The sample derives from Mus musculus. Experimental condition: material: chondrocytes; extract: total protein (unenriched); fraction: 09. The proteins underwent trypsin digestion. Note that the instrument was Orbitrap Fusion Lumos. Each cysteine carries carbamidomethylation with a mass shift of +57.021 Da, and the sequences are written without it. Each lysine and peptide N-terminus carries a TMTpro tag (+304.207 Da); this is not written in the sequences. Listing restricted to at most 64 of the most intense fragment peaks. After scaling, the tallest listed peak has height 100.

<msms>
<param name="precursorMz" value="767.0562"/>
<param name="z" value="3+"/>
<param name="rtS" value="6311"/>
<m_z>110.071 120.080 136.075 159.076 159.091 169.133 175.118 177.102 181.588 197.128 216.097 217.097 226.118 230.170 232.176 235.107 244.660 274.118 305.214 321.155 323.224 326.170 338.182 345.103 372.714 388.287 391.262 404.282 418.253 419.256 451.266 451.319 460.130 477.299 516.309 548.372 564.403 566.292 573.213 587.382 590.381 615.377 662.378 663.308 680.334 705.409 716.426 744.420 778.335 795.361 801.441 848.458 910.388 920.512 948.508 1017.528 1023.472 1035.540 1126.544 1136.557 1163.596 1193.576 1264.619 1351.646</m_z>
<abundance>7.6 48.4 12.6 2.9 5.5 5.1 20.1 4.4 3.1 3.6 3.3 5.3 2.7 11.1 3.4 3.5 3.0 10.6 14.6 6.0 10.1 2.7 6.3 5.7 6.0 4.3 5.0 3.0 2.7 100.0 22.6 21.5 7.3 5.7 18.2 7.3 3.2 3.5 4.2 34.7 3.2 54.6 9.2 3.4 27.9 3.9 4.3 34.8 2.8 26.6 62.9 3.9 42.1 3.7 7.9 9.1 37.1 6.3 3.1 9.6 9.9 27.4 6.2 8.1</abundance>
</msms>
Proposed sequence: NPVEGFSAGLIDDNDLYR, 0.99
Mods: only the fixed ones | Molecular formula: C95[13C]7H156N24[15N]2O34 | Theoretical neutral mass: 2298.1453 Da | Matched intensity: 83% | Cleavages seen: 17 of 17 | Protein match: Ubiquitin-conjugating enzyme E2 G1 (Ube2g1, P62254) | Measured neutral mass: 2298.147 Da
Labelled peaks: imm F 120.080, imm Y 136.075, internal SA 159.076, internal PV-CO 169.133, y1 175.118, internal PV 197.128, internal SAG 216.097, internal FS-H2O 217.097, internal FS 235.107, whole tag 305.214, y2-NH3 321.155, internal PVE 326.170, y2 338.182, internal DDN 345.103, a1 391.262, b1 419.256, y3 451.266, internal DDND 460.130, b2 516.309, y4 566.292, a3 587.382, b3 615.377, y5-NH3 663.308, y5 680.334, a4 716.426, b4 744.420, y6-NH3 778.335, y6 795.361, b5 801.441, y7 910.388, a6 920.512, b6 948.508, b7-H2O 1017.528, y8 1023.472, b7 1035.540, y9 1136.557, b9 1163.596, y10 1193.576, y11 1264.619, y12 1351.646